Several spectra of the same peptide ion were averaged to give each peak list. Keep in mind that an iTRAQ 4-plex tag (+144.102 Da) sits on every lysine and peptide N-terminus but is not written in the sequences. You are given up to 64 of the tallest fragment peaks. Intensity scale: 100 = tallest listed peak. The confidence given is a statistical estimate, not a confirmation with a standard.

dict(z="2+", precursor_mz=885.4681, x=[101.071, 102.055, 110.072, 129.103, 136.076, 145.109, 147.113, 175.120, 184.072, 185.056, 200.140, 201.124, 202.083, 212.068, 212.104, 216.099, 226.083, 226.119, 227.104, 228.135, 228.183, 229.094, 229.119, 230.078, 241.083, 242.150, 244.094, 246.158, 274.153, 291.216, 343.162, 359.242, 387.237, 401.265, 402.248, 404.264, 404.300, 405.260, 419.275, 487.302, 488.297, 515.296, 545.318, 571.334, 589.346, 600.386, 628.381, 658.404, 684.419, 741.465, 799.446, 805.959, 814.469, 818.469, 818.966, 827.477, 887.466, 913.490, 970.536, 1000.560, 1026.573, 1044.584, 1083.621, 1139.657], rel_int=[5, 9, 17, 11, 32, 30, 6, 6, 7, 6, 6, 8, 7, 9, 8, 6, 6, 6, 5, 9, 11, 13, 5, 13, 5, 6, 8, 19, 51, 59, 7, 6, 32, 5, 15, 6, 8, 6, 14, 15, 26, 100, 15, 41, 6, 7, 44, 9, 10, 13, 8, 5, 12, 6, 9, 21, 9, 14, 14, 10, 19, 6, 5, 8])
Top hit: EIQILNDLTS[Phospho]QK
Probability correct: 95%
Modifications: phosphorylation on S10; Molecular formula: C68[13C]6H129N18[15N]2O27P; Theoretical neutral mass: 1768.9216 Da; Intensity explained: 59%; Cleavages seen: 9 of 11; Stretches of unproven order: N6-D7, T9-S10
Fragment ions: 101.071 -> immonium Q | 102.055 -> immonium E | 145.109 -> tag ion | 200.140 -> int LN-CO | 201.124 -> int DL-CO | 202.083 -> int ND-CO | 228.135 -> int LN | 229.119 -> int DL | 230.078 -> int ND | 242.150 -> int IQ | 246.158 -> a1 | 274.153 -> b1 | 291.216 -> y1 | 343.162 -> int LND | 359.242 -> a2 | 387.237 -> b2 | 401.265 -> y2-H2O | 402.248 -> y2-NH3 | 419.275 -> y2 | 487.302 -> a3 | 488.297 -> y3-H3PO4 | 515.296 -> b3 | 589.346 -> y4-H3PO4 | 600.386 -> a4 | 628.381 -> b4 | 741.465 -> b5 | 970.536 -> b7 | 1044.584 -> y8-H3PO4 | 1083.621 -> b8

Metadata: Sample: Plasmodium falciparum. Fragmentation method: HCD.